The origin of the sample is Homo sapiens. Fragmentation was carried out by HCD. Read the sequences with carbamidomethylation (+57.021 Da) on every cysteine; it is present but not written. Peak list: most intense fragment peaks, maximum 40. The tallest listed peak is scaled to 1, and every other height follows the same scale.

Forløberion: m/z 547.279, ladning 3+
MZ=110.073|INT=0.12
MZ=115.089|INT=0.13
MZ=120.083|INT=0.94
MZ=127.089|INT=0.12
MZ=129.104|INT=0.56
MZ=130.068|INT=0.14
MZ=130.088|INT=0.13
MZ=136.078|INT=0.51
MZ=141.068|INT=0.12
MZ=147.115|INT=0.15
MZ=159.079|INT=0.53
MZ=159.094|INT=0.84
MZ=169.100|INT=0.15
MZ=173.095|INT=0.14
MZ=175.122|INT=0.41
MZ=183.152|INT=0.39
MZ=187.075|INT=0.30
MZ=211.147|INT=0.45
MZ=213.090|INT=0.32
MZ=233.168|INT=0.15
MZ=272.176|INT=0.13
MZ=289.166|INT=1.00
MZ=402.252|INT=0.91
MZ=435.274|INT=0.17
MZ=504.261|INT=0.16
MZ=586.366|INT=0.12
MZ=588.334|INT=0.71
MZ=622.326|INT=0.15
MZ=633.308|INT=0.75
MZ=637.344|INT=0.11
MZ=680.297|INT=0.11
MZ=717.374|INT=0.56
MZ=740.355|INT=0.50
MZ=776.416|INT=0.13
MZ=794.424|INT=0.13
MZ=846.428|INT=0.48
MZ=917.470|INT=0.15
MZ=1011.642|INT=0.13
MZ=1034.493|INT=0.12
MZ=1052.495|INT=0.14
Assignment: AGPDPALTAEEWLGGR, 90%
Elemental formula: C72H110N20O24
Monoisotopic mass: 1638.8002 Da
Organism: Homo sapiens
Precursor neutral mass: 1638.815 Da
Assignments: 159.094 imm. W | 175.122 y(1) | 289.166 y(3) | 402.252 y(4) | 588.334 y(5) | 622.326 b(7) | 717.374 y(6) | 794.424 b(9) | 846.428 y(7) | 917.470 y(8) | 1034.493 b(11)-H2O